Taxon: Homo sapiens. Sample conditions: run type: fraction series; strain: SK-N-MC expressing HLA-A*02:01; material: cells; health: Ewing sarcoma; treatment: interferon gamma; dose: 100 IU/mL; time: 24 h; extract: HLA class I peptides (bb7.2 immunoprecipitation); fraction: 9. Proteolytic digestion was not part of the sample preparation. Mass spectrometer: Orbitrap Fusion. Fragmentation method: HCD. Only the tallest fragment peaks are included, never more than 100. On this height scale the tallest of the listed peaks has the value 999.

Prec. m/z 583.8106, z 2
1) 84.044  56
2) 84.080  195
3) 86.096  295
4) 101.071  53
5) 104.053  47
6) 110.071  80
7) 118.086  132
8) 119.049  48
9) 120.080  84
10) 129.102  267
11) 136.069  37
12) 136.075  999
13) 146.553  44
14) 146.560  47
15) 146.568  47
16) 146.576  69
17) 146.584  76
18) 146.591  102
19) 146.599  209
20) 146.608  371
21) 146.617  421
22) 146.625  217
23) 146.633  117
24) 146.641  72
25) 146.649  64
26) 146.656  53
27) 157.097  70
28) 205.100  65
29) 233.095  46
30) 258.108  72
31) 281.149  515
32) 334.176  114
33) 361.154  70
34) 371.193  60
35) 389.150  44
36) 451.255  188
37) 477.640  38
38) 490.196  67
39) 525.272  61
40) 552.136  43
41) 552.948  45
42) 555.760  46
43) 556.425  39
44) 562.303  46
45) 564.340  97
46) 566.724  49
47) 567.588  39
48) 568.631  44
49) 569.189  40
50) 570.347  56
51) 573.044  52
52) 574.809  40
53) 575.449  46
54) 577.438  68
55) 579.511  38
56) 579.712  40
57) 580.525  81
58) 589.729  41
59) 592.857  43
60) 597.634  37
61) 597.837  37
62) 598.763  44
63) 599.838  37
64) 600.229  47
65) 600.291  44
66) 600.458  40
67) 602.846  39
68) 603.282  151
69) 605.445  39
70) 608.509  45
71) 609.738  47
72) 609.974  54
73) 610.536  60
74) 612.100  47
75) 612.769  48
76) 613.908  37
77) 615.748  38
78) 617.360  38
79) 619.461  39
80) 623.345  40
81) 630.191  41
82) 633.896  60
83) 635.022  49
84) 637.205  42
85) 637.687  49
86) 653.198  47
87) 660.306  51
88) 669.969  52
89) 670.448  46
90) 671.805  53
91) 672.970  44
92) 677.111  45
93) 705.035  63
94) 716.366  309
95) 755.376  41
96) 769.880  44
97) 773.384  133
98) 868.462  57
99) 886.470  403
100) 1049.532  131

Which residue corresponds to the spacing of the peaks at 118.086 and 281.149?
The match is tyrosine (Y): gap 163.063, residue mass 163.063.

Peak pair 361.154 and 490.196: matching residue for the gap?
A difference of 129.042 is observed; it matches glutamate (E), residue mass 129.043.

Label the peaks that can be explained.
84.044 immonium E-H2O; 86.096 immonium L/I; 101.071 immonium Q; 104.053 immonium M; 118.086 y1; 136.075 immonium Y; 205.100 a2; 233.095 b2; 258.108 int(QE); 281.149 y2; 334.176 int(GLY); 361.154 b3; 371.193 int(QEL); 389.150 int(MQE); 451.255 y4; 490.196 b4; 564.340 y5; 574.809 parent-H2O^2+; 603.282 b5; 716.366 b6; 755.376 b7-H2O; 773.384 b7; 868.462 b8-H2O; 886.470 b8; 1049.532 b9

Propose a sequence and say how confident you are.
TMQELIGLYV (99%)

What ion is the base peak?
m/z: 136.075 | Ion: immonium Y | Description: the immonium ion of tyrosine

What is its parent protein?
Conserved oligomeric Golgi complex subunit 4 (COG4, Q9H9E3), residues 412 to 421.

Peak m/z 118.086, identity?
m/z 118.086 is due to y1, that is, the last residue (V), charge 1+.

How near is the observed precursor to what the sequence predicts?
Error in ppm: +1.2 (calculated m/z 583.8099).